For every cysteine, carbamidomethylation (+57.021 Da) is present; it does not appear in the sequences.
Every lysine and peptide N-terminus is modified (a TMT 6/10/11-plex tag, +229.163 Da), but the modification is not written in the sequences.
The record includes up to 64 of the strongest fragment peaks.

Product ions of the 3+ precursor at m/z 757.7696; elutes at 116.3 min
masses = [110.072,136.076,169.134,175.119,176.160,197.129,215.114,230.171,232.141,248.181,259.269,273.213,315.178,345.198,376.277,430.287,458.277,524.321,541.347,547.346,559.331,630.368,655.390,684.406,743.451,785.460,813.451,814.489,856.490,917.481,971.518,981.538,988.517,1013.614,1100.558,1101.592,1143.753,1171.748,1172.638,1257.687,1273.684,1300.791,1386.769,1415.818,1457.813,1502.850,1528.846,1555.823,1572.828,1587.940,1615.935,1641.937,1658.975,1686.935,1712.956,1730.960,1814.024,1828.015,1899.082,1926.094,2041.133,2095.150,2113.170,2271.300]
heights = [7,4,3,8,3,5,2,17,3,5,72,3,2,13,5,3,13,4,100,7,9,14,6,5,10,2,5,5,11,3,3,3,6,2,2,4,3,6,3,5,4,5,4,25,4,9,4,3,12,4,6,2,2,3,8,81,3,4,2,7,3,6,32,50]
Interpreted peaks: 175.119 -> y1+, 232.141 -> y2+, 541.347 -> y5+, 856.490 -> y8+, 971.518 -> y9+, 1100.558 -> y10+, 1457.813 -> y11+, 1528.846 -> y12+, 1641.937 -> y13+, 1814.024 -> y15+, 345.198 -> b1+, 458.277 -> b2+, 559.331 -> b3+, 630.368 -> b4+, 743.451 -> b5+, 814.489 -> b6+, 1171.748 -> b7+, 1300.791 -> b8+, 1415.818 -> b9+, 1502.850 -> b10+, 1615.935 -> b11+, 1730.960 -> b12+, 1828.015 -> b13+, 215.114 -> y2-NH3+, 524.321 -> y5-NH3+, 430.287 -> a2+, 1143.753 -> a7+, 1587.940 -> a11+, 2271.300 -> prec+, 169.134 -> int. PV-CO, 197.129 -> int. PV, 230.171 -> intact tag
Leading candidate: DLTAIAKEDSLDPVIGR
Est. probability: 99%
Alternatives: none in contention
Theoretical neutral mass: 2270.2888 Da
Bonds covered: 15 of 16
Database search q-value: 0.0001
Source protein: Negative regulator of genetic competence ClpC/MecB (clpC, P37571)
Position in protein: 169-185
Species: Bacillus subtilis
Observed mass: 2270.287 Da

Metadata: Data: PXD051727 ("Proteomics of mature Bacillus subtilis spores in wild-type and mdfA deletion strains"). The sample material stems from Bacillus subtilis PY79. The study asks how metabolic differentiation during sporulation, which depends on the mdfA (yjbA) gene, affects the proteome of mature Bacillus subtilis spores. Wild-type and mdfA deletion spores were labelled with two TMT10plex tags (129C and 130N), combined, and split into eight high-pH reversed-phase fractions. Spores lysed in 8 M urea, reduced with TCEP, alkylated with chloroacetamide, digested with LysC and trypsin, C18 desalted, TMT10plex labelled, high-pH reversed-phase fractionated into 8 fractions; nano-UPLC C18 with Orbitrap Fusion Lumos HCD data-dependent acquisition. Conditions of this sample: strain: PY79; material: mature spores; extract: high pH reversed-phase peptide fraction; fraction: 4. enzyme=trypsin.